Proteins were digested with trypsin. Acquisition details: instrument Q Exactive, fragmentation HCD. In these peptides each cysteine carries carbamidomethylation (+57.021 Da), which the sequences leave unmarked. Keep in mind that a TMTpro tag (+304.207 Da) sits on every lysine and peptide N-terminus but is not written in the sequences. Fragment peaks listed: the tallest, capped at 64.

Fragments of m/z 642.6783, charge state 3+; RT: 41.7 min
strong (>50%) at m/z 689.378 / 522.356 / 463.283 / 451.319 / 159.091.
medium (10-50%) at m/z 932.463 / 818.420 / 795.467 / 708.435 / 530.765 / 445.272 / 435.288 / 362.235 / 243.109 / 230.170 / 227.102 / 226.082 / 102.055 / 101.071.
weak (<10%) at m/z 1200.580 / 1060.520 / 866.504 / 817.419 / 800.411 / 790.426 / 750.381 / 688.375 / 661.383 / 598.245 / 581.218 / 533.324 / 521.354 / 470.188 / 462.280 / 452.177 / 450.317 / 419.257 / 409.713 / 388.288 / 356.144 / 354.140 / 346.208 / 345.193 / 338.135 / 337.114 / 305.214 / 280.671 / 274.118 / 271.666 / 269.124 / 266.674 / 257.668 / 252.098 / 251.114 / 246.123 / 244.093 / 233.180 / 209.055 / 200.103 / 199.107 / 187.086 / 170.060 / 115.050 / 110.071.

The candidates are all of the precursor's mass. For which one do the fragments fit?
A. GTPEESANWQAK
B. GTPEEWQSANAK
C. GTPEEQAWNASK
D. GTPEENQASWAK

The peptide is GTPEENQASWAK (D).

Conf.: high
Peak assignments: 101.07 imm Q; 102.06 imm E; 159.09 imm W; 199.11 internal-TP; 200.10 internal-QA; 226.08 internal-EN-H2O; 227.10 internal-PE; 243.11 internal-NQ; 244.09 internal-EN; 246.12 internal-SW-CO; 274.12 internal-SW; 305.21 tag ion; 338.14 internal-PEE-H2O; 346.21 y3-NH3++; 356.14 internal-PEE; 362.24 b1; 435.29 a2; 445.27 b2-H2O; 451.32 y1; 463.28 b2; 470.19 internal-PEEN; 522.36 y2; 598.25 internal-PEENQ; 661.38 a4; 689.38 b4; 708.44 y3; 790.43 a5; 795.47 y4; 800.41 b5-H2O; 818.42 b5; 866.50 y5; 932.46 b6; 1060.52 b7; 1200.58 b9-H2O